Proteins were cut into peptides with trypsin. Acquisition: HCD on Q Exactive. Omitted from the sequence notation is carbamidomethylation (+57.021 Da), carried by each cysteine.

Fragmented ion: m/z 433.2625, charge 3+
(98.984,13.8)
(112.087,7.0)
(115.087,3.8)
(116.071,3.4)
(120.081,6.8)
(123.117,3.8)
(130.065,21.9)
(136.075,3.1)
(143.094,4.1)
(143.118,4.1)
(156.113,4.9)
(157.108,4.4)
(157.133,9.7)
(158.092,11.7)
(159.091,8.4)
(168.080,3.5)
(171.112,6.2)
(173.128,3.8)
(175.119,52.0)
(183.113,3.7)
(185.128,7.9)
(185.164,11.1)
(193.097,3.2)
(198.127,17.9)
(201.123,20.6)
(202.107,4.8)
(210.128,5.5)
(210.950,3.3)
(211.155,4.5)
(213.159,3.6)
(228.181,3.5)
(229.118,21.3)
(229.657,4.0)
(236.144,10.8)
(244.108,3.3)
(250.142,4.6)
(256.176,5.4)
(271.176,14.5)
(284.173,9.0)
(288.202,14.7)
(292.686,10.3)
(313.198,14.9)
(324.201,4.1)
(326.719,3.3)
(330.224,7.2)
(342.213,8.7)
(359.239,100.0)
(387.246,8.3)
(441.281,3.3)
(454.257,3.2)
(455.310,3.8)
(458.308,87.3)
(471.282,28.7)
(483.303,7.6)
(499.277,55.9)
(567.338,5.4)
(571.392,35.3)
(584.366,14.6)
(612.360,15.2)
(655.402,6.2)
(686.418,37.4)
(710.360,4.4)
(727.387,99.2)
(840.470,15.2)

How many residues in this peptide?
11 amino acid residues.

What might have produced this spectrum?
RVGWLDLVALR
Reliability: 99%

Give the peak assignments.
ion	m/z
R-NH3 immonium	112.087
b2-NH3++	120.081
VA-CO internal	143.118
y1-H2O	157.108
AL-CO internal	157.133
y1-NH3	158.092
W immonium	159.091
VA internal	171.112
y1	175.119
AL internal	185.128
LV-CO internal	185.164
LD-CO internal	201.123
LV internal	213.159
a2	228.181
LD internal	229.118
y4++	229.657
GW internal	244.108
b4++	250.142
b2	256.176
y2-NH3	271.176
y2	288.202
b3	313.198
y3-NH3	342.213
y3	359.239
y4-NH3	441.281
y4	458.308
a4	471.282
b4	499.277
y5	571.392
a5	584.366
b5	612.360
y6	686.418
b6-NH3	710.360
b6	727.387
b7	840.470

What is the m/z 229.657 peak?
The m/z 229.657 peak is y4++, meaning the last 4 residues (VALR), charge 2+.

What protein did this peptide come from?
Adenylosuccinate synthetase (purA, B5Y8A7, Coprothermobacter proteolyticus), residues 290 to 300.

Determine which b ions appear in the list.
b2, b3, b4, b5, b6 and b7.

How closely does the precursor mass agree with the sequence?
The mass error is -0.7 ppm, as the calculated m/z is 433.2628.